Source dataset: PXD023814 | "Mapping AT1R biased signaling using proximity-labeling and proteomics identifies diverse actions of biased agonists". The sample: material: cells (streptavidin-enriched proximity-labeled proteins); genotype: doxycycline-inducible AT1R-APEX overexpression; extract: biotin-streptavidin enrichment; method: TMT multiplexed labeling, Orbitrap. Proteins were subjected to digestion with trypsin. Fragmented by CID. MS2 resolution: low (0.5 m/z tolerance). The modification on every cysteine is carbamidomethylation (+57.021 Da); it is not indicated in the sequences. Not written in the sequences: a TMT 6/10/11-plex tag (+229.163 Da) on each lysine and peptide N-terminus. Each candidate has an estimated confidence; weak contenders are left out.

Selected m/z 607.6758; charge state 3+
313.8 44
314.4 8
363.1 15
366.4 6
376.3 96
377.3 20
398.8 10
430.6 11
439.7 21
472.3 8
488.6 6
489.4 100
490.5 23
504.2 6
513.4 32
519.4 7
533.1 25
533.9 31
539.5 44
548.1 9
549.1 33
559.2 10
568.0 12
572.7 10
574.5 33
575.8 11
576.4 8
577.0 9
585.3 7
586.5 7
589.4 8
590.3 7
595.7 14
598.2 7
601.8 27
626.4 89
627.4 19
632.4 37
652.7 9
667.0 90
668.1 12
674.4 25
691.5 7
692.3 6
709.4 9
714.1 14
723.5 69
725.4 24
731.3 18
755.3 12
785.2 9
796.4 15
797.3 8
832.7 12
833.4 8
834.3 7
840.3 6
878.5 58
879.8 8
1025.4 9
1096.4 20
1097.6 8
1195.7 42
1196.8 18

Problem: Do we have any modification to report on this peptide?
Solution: No modifications to list.

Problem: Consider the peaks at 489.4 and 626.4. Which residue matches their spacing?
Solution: The step is 137.0; histidine (H) has residue mass 137.1 and matches it.

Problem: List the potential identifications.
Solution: SQNDGFFAVHLK
ID confidence: 99%

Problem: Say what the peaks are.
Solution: 489.4 (y2+), 376.3 (y1+), 667.0 (b10++), 626.4 (y3+), 723.5 (b11++), 878.5 (b6+), 313.8 (y3++), 1195.7 (b9+), 549.1 (b8++), 574.5 (y8++), 513.4 (b7++), 601.8 (precursor-H2O+++), 674.4 (b4+), 725.4 (y4+), 490.5 (y2+ isotope), 439.7 (b6++), 377.3 (y1+ isotope), 1096.4 (b8+), 627.4 (y3+ isotope), 731.3 (b5+), 1196.8 (b9+ isotope), 796.4 (y5+), 398.8 (y5++), 559.2 (b3+), 1025.4 (b7+), 797.3 (y5+ isotope), 1097.6 (b8+ isotope), 589.4 (b9-H2O++), 598.2 (b9++), 504.2 (b7-H2O++)

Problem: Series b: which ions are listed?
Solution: b3, b4, b5, b6, b7, b8, b9, b10 and b11.

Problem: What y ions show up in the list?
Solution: y1, y2, y3, y4, y5 and y8.